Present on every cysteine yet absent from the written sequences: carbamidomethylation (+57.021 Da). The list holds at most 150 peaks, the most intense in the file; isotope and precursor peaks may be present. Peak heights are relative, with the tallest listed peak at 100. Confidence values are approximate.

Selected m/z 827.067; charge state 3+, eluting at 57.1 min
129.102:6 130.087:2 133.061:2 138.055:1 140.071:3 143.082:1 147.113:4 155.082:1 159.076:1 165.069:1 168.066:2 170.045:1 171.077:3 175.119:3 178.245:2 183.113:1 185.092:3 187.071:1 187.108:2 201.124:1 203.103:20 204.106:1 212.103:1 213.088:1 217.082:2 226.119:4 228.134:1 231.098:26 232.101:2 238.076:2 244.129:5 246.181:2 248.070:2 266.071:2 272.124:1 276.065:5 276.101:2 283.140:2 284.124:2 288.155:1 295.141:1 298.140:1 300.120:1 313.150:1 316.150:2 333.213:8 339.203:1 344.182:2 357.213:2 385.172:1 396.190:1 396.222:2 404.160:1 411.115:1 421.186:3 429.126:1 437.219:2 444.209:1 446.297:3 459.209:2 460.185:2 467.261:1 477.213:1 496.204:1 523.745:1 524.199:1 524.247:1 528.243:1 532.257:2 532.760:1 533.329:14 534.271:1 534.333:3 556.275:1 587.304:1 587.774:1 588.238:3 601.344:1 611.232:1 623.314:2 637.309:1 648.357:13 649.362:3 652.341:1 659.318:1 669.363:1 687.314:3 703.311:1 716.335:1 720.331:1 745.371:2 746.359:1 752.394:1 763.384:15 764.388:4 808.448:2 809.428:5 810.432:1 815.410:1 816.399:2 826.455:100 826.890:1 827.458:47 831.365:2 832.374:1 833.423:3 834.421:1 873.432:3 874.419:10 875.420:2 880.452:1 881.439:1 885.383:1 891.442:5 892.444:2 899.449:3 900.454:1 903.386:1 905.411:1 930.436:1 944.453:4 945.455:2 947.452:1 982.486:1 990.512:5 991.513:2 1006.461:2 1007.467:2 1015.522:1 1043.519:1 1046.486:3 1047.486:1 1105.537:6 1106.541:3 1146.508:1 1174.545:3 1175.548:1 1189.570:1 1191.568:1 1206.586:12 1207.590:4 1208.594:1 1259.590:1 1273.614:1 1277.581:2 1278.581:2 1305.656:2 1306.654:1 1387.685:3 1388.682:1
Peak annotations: 147.113 y1 | 246.181 y2 | 333.213 y3 | 446.297 y4 | 533.329 y5 | 648.357 y6 | 763.384 y7 | 891.442 y8 | 990.512 y9 | 1105.537 y10 | 1206.586 y11 | 1305.656 y12 | 1189.570 y21²⁺ | 231.098 b2 | 344.182 b3 | 459.209 b4 | 587.304 b5 | 899.449 b8 | 1046.486 b9 | 523.745 b9²⁺ | 1174.545 b10 | 587.774 b10²⁺ | 1273.614 b11 | 637.309 b11²⁺ | 129.102 y1-H2O | 130.087 y1-NH3 | 745.371 y7-H2O | 746.359 y7-NH3 | 873.432 y8-H2O | 874.419 y8-NH3 | 437.219 y8-H2O²⁺ | 213.088 b2-H2O | 881.439 b8-H2O | 982.486 b9-CH4SO | 203.103 a2 | 183.113 int. VT-H2O | 185.092 int. PS | 187.108 int. SV | 201.124 int. VT | 217.082 int. TD | 228.134 int. QV | 244.129 int. DK | 276.101 int. QM(ox) | 288.155 int. SIS | 295.141 int. PSQ-H2O | 298.140 int. VTD-H2O | 313.150 int. PSQ | 316.150 int. VTD | 357.213 int. IDK | 404.160 int. QM(ox)Q | 444.209 int. QVTD | 460.185 int. PSQM(ox) | 687.314 int. PSQM(ox)QV | 204.106 a2 M+1 | 232.101 b2 M+1 | 524.247 b9²⁺ M+1 | 534.333 y5 M+1 | 649.362 y6 M+1 | 764.388 y7 M+1 | 875.420 y8-NH3 M+1 | 892.444 y8 M+1 | 900.454 b8 M+1 | 991.513 y9 M+1 | 1047.486 b9 M+1 | 1106.541 y10 M+1 | 1175.548 b10 M+1 | 1207.590 y11 M+1 | 1208.594 y11 M+2 | 1306.654 y12 M+1
Possible peptides:
1. TEIDKPSQM(ox)QVTDVQDN(deam)SISVK - near certain, 99%
PTMs: oxidation on M9 and deamidation on N17 | Formula: C102H171N27O42S | Intensity explained: 48% | Backbone bonds with an ion: 19 of 21 | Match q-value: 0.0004 | Protein: Fibronectin (FN1, P02751) | Organism: Homo sapiens | Observed mass: 2478.179 Da

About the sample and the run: Species sampled: Homo sapiens. Conditions of this sample: material: intervertebral disc; extract: 4M guanidine hydrochloride extract, tryptic peptides; fraction: high pH reversed-phase fraction 2. Enzyme used for proteolysis: trypsin. How were the spectra acquired? On Orbitrap Fusion Lumos, using HCD.